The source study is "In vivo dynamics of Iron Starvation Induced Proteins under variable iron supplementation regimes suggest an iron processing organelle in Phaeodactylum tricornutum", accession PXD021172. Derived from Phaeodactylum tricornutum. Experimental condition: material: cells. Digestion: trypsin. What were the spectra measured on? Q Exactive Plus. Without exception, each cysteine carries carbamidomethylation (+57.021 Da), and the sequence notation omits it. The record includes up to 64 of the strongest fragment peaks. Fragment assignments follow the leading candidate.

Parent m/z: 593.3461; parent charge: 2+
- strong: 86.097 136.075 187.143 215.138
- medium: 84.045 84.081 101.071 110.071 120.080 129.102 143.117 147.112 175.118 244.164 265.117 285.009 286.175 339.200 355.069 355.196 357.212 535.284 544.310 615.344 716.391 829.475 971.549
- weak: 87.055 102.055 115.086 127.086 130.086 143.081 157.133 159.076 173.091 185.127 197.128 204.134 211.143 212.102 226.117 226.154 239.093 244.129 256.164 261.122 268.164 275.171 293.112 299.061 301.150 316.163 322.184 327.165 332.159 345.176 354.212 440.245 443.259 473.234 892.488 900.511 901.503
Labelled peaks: y1 147.11, y2 244.16, y4 443.26, y5 544.31, y6 615.34, y7 716.39, y8 829.48, y9 900.51, y10 971.55, b2 215.14, b3 286.18, b4 357.21, y1-H2O 129.10, y1-NH3 130.09, y2-H2O 226.15, y3-H2O 354.21, y3-NH3 355.20, b2-H2O 197.13, b3-H2O 268.16, b4-H2O 339.20, a2 187.14, int. AA-CO 115.09, int. AA 143.08, int. LA-CO 157.13, int. TA 173.09, int. LA 185.13, int. QP 226.12, int. ATA 244.13, int. LAA 256.16, int. TAQ 301.15, int. TATA 345.18, Q-NH3 immonium 84.05, K-NH3 immonium 84.08, L/I immonium 86.10, Q immonium 101.07
Best hit: TLAALTATAQPK (99%)
Chemical formula: C52H92N14O17; Precursor mass error: +1.0 ppm; Explained intensity: 65%; Source protein: acetylornithine transaminase (PHATRDRAFT_50577, B7GEJ6); Order taken from the database: T1-L2, A9-Q10